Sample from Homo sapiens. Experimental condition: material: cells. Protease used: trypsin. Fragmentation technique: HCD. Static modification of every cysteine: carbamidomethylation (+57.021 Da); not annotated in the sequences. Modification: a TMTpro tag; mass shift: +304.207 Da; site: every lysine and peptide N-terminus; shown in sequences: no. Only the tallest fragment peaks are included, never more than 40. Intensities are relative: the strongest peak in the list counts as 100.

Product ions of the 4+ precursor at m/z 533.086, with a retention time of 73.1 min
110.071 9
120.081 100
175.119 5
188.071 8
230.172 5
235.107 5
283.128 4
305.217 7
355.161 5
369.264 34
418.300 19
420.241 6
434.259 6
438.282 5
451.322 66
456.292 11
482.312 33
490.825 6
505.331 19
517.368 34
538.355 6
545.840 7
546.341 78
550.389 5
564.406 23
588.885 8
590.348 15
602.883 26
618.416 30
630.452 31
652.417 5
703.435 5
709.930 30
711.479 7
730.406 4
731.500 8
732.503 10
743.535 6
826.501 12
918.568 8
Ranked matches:
1. KPEQIVDFLK, probability 99%
PTMs: only the fixed ones | Molecular formula: C81[13C]21H168N16[15N]6O25 | Calculated mass: 2128.3078 Da | Bonds covered: 8 of 9 | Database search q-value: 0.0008 | Source protein: Serine/threonine-protein phosphatase 6 regulatory subunit 3 (PPP6R3, Q5H9R7) | Residues: 135-144 | Order taken from the database: P2-E3
What each peak is: 120.08 [imm F]; 305.22 [cleaved tag]; 355.16 [internal-PEQ]; 369.26 [b1 2+]; 451.32 [y1]; 482.31 [b3 2+]; 546.34 [b4 2+]; 564.41 [y2]; 602.88 [b5 2+]; 652.42 [b6 2+]; 709.93 [b7 2+]; 711.48 [y3]; 826.50 [y4]